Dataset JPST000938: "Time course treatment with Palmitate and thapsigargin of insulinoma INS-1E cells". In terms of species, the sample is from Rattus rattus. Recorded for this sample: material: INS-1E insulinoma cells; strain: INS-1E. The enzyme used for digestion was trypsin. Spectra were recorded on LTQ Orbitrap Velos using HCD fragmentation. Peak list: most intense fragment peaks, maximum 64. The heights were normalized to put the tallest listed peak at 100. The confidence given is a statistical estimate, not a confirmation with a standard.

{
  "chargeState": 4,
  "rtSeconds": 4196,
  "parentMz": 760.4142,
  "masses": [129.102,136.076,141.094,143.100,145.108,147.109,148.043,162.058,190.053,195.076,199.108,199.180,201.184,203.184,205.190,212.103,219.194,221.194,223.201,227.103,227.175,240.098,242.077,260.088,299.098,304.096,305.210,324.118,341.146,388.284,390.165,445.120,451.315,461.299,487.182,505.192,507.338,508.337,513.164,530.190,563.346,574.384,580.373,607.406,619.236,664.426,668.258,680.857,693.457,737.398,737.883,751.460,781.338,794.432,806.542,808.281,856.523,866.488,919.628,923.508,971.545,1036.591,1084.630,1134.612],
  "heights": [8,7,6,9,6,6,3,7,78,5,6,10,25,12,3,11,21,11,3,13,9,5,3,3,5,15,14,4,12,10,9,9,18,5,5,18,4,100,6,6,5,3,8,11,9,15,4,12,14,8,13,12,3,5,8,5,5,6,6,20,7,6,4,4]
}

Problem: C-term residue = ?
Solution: Lysine [K].

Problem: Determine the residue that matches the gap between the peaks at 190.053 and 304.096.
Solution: It works out to 114.043, which fits asparagine (N) (residue mass 114.043).

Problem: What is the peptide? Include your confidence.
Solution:
1. [Acetyl]-M[Oxidation]NPEYDYLFK[iTRAQ8plex]LLLIGDSGVGK[iTRAQ8plex] (99%)

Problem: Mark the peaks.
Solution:
- Y immonium, 136.08
- a1, 162.06
- b1, 190.05
- internal PE-CO, 199.11
- internal LL-CO, 199.18
- internal NP, 212.10
- internal PE, 227.10
- internal LL, 227.18
- b2-CH4SO, 240.10
- internal GDS-H2O, 242.08
- internal GDS, 260.09
- b2, 304.10
- whole tag, 305.21
- internal NPE, 341.15
- internal PEY, 390.17
- y1, 451.32
- internal PEYD, 505.19
- y2, 508.34
- b4-NH3, 513.16
- b4, 530.19
- internal FK[iTRAQ8plex], 580.37
- y3, 607.41
- y4, 664.43
- internal PEYDY, 668.26
- internal LFK[iTRAQ8plex], 693.46
- y5, 751.46
- internal PEYDYL, 781.34
- internal LFK[iTRAQ8plex]L, 806.54
- b6, 808.28
- internal YLFK[iTRAQ8plex], 856.52
- y6, 866.49
- y7, 923.51
- y8, 1036.59